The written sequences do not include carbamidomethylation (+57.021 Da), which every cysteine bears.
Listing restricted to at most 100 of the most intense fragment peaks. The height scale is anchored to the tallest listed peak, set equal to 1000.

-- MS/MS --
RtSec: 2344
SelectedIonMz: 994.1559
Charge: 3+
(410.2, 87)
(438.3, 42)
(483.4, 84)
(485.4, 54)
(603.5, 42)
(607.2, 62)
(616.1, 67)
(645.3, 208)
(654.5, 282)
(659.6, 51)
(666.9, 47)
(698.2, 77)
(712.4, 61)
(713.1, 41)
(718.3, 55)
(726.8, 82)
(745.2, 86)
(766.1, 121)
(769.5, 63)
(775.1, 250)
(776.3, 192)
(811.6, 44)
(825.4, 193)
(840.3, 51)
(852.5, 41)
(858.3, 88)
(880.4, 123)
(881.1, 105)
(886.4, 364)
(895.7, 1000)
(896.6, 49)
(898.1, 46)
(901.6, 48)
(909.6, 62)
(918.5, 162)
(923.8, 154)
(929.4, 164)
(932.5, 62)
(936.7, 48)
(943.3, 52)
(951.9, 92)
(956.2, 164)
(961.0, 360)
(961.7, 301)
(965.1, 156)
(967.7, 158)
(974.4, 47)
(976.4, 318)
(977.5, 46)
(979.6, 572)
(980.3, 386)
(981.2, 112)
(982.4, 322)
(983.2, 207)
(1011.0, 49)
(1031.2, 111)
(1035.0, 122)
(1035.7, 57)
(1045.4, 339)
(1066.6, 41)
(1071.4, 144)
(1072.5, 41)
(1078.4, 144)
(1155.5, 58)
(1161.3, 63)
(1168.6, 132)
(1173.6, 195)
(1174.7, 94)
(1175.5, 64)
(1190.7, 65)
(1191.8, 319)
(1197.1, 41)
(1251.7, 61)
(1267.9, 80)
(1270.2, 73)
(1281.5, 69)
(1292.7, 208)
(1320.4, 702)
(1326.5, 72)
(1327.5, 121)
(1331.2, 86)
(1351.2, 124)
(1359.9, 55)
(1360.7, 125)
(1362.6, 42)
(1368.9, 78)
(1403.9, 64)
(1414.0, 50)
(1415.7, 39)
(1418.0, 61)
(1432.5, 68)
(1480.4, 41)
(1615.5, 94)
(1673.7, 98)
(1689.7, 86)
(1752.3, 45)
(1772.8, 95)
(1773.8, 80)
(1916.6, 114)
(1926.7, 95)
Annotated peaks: 825.4 y9, 485.4 y11(2+) +GS, 1066.6 y12 +P, 726.8 y17(2+), 775.1 y18(2+) +P, 895.7 y21(2+) +PGS, 951.9 y22(2+) +L, 1168.6 y27(2+), 645.3 b6, 410.2 b8(2+) +SS, 1191.8 b12, 1432.5 b15 +PGS, 1673.7 b18 +PGS, 886.4 b19(2+) +P, 1035.0 b23(2+), 1155.5 b26(2+) +SPG, 1772.8 y21-17, 974.4 b10-17, 1173.6 b12-18, 1327.5 b14-18, 1415.7 b15-17, 1078.4 b11 or b24(2+), 1174.7 b12-18 13C, 1773.8 y21-17 13C
ID: TNLTSQSSATSLPGSPGSPGSPGSPGSPGSVPK (90%)
Molecular formula: C124H202N36O49 | Explained intensity: 30% | From protein: Serine/threonine-protein phosphatase 4 regulatory subunit 3A (Ppp4r3a, Q6P2K6) | Neutral mass: 2979.446 Da

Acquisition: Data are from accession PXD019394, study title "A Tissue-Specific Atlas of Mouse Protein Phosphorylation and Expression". The sample comes from Mus musculus. Recorded for this sample: run type: fraction series; material: testis; extract: phosphopeptides, SCX-IMAC enrichment; fraction: 6. Proteins were digested with trypsin. Acquisition: CID on LTQ Orbitrap. Fragment tolerance: 0.5 m/z.